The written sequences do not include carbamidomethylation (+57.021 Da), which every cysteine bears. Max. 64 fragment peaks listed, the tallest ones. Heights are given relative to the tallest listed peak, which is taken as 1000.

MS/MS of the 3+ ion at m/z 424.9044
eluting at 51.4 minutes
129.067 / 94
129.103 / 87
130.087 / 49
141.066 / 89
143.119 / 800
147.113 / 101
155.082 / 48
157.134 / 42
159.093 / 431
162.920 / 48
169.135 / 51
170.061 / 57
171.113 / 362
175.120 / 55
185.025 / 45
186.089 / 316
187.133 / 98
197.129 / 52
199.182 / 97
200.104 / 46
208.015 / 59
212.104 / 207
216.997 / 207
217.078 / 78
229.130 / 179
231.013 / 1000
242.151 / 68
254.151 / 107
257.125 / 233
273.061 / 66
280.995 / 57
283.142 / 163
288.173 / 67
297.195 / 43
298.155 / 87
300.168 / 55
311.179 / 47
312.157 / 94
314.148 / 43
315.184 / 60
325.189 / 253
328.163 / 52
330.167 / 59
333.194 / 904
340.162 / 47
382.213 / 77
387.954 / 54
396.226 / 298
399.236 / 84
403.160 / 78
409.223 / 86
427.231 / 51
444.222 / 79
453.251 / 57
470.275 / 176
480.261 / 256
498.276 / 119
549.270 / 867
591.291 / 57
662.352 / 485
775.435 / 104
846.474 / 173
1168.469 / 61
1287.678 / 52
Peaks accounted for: 333.194: y2; 549.270: y4; 143.119: a2; 662.352: y5; 159.093: imm. W; 171.113: b2; 186.089: int. AGG; 480.261: b7-H2O; 257.125: int. AGGA; 470.275: a7; 846.474: y7; 498.276: b7; 775.435: y6; 147.113: y1; 129.067: int. AG; 312.157: int. LSE-H2O; 129.103: y1-H2O; 409.223: b6-H2O; 399.236: a6; 444.222: y3-H2O; 403.160: int. SEW; 242.151: b3; 315.184: y2-H2O; 330.167: int. LSE; 427.231: b6; 130.087: y1-NH3; 200.104: int. GAA
Plausible peptides:
1. GLAGGAALLSEWK | almost certain
PTMs: none; Formula: C58H93N15O17; Calculated monoisotopic mass: 1271.6874 Da; Intensity explained: 60%; Cleavages seen: 8 of 12; Precursor neutral mass: 1271.691 Da; Stretches of unproven order: G1-L2, G4-A6, S10-E11

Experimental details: The sample was prepared from Homo sapiens. Protein digestion was performed with trypsin. Fragmentation = HCD.